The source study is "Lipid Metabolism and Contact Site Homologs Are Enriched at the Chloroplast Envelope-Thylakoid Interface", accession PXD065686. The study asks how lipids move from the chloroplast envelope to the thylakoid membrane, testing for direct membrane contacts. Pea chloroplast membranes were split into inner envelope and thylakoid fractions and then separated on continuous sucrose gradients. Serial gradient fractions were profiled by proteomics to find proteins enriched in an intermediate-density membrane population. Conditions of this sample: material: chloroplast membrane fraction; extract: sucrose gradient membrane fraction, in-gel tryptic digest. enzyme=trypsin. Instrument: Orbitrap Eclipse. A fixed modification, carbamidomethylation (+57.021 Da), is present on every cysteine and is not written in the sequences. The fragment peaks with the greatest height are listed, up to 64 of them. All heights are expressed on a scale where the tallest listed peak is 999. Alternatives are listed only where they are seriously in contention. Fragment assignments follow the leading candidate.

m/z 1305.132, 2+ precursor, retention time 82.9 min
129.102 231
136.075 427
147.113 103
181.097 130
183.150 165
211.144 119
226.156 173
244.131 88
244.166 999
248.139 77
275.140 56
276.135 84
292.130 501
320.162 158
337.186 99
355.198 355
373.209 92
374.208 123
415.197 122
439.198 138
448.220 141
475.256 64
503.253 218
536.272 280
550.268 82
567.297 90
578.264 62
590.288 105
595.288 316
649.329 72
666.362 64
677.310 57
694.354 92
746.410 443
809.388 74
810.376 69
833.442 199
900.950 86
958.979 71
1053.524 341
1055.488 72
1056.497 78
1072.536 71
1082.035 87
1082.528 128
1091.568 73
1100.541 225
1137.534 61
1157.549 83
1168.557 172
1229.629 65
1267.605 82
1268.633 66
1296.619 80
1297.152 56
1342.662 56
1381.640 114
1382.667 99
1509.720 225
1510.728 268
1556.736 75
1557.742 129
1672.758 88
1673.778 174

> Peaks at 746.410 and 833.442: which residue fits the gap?
The distance between the peaks is 87.032, which fits the residue mass of serine (S), 87.032.

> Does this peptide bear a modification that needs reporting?
None.

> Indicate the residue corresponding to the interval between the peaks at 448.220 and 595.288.
The two peaks differ by 147.068; this matches phenylalanine (F), residue mass 147.068.

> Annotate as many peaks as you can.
{"147.113": "y1 +K", "244.166": "y2 +P", "373.209": "y3 +E", "536.272": "y4 +Y", "746.410": "y6 +PI", "833.442": "y7 +S", "1053.524": "y9 +GY", "1168.557": "y10 +D", "1267.605": "y11 +V", "1509.720": "y14 +GAN", "900.950": "y16(2+) +KY", "320.162": "b3 +GVY", "448.220": "b4 +Q", "595.288": "b5 +F", "694.354": "b6 +V", "809.388": "b7 +D", "1100.541": "b9 +KY", "1157.549": "b10 +G", "1342.662": "b12 +AN", "1556.736": "b14 +VD", "226.156": "y2-H2O", "355.198": "y3-H2O", "1072.536": "y19-H2O(2+)", "578.264": "b5-NH3", "1082.528": "b9-H2O", "129.102": "a2", "567.297": "a5", "666.362": "a6", "1296.619": "precursor-NH3(2+)", "183.150": "internal PI-CO", "211.144": "internal PI", "244.131": "internal DK", "248.139": "internal QF-CO", "276.135": "internal QF", "292.130": "internal YQ", "374.208": "internal PIY", "439.198": "internal YQF", "503.253": "internal PIYE", "136.075": "imm Y", "1510.728": "y14 M+1", "1557.742": "b14 M+1"}

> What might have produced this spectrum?
GVYQFVDKYGANVDGYSPIYEPK, probability 0.99

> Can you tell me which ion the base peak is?
The peak at m/z 244.166 belongs to y2, i.e. the last 2 residues (PK), charge 1+.